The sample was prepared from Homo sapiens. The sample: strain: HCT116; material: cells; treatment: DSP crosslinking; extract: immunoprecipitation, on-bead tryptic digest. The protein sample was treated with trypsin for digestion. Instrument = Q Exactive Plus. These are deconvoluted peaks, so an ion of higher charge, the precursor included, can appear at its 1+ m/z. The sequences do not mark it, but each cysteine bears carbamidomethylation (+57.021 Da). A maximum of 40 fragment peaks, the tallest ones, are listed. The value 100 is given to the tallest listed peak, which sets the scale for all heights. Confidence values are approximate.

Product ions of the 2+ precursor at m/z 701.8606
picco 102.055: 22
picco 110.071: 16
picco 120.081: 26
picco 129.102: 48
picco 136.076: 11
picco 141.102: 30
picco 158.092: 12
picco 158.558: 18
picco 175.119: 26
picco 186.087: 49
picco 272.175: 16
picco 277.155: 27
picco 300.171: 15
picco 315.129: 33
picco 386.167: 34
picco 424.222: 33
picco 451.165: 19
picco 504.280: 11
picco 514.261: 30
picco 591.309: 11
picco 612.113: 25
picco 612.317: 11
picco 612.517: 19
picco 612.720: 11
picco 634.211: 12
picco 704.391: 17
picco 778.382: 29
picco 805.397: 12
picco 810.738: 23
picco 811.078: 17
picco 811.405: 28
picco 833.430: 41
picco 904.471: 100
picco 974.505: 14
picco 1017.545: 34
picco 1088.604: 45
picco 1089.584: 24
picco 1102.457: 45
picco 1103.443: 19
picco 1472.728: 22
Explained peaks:
175.119	y(1)
504.280	y(4)
591.309	y(5)
704.391	y(6)
833.430	y(7)
904.471	y(8)
1017.545	y(9)
1088.604	y(10)
186.087	b(2)
315.129	b(3)
386.167	b(4)
158.092	a(2)
102.055	imm(E)
Candidate: NAEALAELSESLR (confident)
Formula: C58H99N17O23
Monoisotopic mass: 1401.7100 Da
Precursor mass error: -2.4 ppm
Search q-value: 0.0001
Taxon: Homo sapiens
Neutral mass: 1401.707 Da
Order not fixed by the main ion series: N1-A2, E10-L12